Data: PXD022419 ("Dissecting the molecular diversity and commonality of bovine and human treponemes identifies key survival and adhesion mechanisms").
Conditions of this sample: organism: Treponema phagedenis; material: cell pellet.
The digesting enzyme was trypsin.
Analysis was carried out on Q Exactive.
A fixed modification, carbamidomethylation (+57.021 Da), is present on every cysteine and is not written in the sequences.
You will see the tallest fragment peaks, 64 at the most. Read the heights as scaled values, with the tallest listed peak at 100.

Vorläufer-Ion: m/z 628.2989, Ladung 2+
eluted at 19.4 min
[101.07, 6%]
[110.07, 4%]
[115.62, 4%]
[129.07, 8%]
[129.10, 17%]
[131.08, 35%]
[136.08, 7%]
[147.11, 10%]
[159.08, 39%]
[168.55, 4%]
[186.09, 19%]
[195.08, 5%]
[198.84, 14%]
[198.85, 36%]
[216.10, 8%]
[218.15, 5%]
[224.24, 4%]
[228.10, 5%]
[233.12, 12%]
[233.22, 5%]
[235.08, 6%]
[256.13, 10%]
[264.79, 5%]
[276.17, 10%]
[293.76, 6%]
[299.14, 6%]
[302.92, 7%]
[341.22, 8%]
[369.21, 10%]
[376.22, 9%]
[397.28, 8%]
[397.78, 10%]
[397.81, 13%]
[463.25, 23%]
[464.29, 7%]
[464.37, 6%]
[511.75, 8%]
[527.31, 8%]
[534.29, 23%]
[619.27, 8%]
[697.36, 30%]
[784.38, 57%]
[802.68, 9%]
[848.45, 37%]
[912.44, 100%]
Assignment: SAGQGASYASSAAK - very high, 99%
PTMs: none
Elemental formula: C51H82N16O21
Calculated monoisotopic mass: 1254.5840 Da
Cleavages seen: 10 of 13
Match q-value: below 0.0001
Neutral mass: 1254.583 Da
Peak identities: {"y1+": 147.11, "y2+": 218.15, "y4+": 376.22, "y5+": 463.25, "y6+": 534.29, "y7+": 697.36, "y8+": 784.38, "y10+": 912.44, "b2+": 159.08, "b3+": 216.10, "y1-H2O+": 129.10, "y11-H2O++": 511.75, "a2+": 131.08, "internal-AG": 129.07, "internal-GQ": 186.09, "Q immonium": 101.07, "Y immonium": 136.08}